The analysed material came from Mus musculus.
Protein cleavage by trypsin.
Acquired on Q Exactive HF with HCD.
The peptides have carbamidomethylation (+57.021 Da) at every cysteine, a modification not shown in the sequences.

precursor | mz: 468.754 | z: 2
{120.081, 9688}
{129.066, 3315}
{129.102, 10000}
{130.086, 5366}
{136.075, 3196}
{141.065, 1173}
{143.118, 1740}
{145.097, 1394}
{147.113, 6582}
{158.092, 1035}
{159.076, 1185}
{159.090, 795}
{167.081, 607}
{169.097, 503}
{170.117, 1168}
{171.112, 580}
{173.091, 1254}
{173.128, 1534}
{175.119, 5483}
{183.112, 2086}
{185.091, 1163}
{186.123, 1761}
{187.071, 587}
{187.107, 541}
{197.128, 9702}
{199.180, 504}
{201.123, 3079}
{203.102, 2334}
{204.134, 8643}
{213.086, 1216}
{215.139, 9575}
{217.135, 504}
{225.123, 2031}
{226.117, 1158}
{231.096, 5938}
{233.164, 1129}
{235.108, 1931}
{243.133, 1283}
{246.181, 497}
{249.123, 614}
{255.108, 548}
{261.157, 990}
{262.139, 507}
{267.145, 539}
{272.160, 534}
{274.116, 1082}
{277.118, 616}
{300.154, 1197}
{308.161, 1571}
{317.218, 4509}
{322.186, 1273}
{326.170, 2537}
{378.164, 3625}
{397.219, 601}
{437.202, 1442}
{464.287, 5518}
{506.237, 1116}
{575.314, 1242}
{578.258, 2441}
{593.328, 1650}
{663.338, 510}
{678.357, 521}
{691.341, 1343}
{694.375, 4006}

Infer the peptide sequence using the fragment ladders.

The precursor is at m/z 468.754, its charge is 2+, and its neutral mass is 935.493 Da.

Take water plus a proton (19.018) as the start and read the y series from the C-terminus:
y1 147.113: +128.095 = K
y2 204.134: +57.021 = G
y3 317.218: +113.084 = L/I
y4 464.287: +147.069 = F
y5 593.328: +129.041 = E
y6 694.375: +101.047 = T
MH+ exceeds the last y ion by 242.13, corresponding to a gap, perhaps E + L/I, or K + N

Combined: [242.13]TEFLGK. These steps give only the mass of each gap. L stands for leucine or isoleucine, which have the same mass.

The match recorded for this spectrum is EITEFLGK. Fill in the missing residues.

EI weighs 242.127, for the gap of 242.13.
Whole peptide: calculated 935.496 Da, measured 935.493.

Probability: 0.99
Annotated peaks: 147.113 (y_1); 204.134 (y_2); 317.218 (y_3); 464.287 (y_4); 593.328 (y_5); 694.375 (y_6); 243.133 (b_2); 129.102 (y_1-H2O); 130.086 (y_1-NH3); 186.123 (y_2-H2O); 187.107 (y_2-NH3); 575.314 (y_5-H2O); 225.123 (b_2-H2O); 326.170 (b_3-H2O); 215.139 (a_2); 143.118 (int LG-CO); 171.112 (int LG); 203.102 (int TE-CO); 213.086 (int TE-H2O); 231.096 (int TE); 233.164 (int FL-CO); 249.123 (int EF-CO); 261.157 (int FL); 277.118 (int EF); 378.164 (int TEF); 120.081 (imm F)